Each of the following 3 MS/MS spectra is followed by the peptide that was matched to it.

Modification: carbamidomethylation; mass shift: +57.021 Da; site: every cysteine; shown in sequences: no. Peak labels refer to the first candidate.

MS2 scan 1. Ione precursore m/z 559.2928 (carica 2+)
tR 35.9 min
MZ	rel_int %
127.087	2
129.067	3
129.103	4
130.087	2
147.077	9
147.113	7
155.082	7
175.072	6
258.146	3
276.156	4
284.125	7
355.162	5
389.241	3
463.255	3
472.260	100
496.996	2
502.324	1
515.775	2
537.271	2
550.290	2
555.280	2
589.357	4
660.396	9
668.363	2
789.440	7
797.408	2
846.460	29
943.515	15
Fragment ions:
147.113: y1 +K
276.156: y2 +E
389.241: y3 +L
502.324: y4 +L
589.357: y5 +S
660.396: y6 +A
789.440: y7 +E
846.460: y8 +G
943.515: y9 +P
472.260: y9++
515.775: y10++ +S
175.072: b2 +SS
129.103: y1-H2O
130.087: y1-NH3
258.146: y2-H2O
463.255: y9-H2O++
147.077: a2
550.290: prec-H2O++
127.087: int(PG-CO)
155.082: int(PG)
284.125: int(PGE)
355.162: int(PGEA)
555.280: int(PGEASL)
Top hit: SSPGEASLLEK (0.99)
Modified residues: none | Source protein: Nucleolar protein 8 (NOL8, Q76FK4)

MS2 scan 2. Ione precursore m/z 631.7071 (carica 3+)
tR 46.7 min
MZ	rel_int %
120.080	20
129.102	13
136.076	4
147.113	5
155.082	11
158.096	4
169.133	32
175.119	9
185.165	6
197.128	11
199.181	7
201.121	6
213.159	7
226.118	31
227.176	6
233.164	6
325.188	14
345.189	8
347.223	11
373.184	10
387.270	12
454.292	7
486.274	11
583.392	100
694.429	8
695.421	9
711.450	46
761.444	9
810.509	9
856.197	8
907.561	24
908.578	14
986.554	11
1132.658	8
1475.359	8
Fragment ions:
175.119: y1 +R
387.270: y3 +VL
583.392: y5 +PV
711.450: y6 +Q
810.509: y7 +V
907.561: y8 +P
454.292: y8++
761.444: b7
986.554: b10 +PGA
694.429: y6-NH3
155.082: int(PG)
169.133: int(PV-CO)
185.165: int(VL-CO)
197.128: int(PV)
213.159: int(VL)
226.118: int(QP)
325.188: int(PVQ)
373.184: int(PGAF)
486.274: int(PGAFI)
120.080: imm(F)
Top hit: FKPGAFIPGAPVQPVVLR (0.90)
Modified residues: none | Source protein: Lysophosphatidylcholine acyltransferase 1 (LPCAT1, Q8NF37)

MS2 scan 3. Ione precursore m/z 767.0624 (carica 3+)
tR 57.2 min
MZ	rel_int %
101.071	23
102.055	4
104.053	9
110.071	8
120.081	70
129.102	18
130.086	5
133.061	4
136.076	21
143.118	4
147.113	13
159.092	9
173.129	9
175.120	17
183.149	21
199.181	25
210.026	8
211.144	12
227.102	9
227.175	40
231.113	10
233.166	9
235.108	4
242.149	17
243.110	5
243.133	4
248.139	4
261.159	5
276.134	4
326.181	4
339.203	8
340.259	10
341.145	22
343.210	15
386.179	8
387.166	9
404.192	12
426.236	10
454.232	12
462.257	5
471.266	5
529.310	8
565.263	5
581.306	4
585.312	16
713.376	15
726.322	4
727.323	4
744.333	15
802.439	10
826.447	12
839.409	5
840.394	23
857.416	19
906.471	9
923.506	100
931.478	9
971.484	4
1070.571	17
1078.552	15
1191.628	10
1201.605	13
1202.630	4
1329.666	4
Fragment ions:
175.120: y1 +R
343.210: y3 +PA
471.266: y4 +Q
585.312: y5 +N
713.376: y6 +Q
826.447: y7 +L
923.506: y8 +P
462.257: y8++
1070.571: y9 +F
1201.605: y10 +M
1329.666: y11 +Q
276.134: b2 +QF
404.192: b3 +Q
744.333: b6 +PEN
857.416: b7 +I
326.181: y3-NH3
906.471: y8-NH3
386.179: b3-H2O
387.166: b3-NH3
726.322: b6-H2O
839.409: b7-H2O
840.394: b7-NH3
101.071: a1
248.139: a2
183.149: int(PL-CO)
199.181: int(II-CO)
211.144: int(PL)
227.102: int(PE)
227.175: int(II)
242.149: int(IQ)
243.110: int(QN)
339.203: int(PLQ)
341.145: int(PEN)
454.232: int(PENI)
581.306: int(PLQNQ)
102.055: imm(E)
104.053: imm(M)
120.081: imm(F)
Top hit: QFQPENIIQMFPLQNQPAR (0.99)
Modified residues: none | Source protein: SUN domain-containing protein 5 (SUN5, Q8TC36)

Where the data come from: Derived from Homo sapiens. Peptide fragmentation: HCD.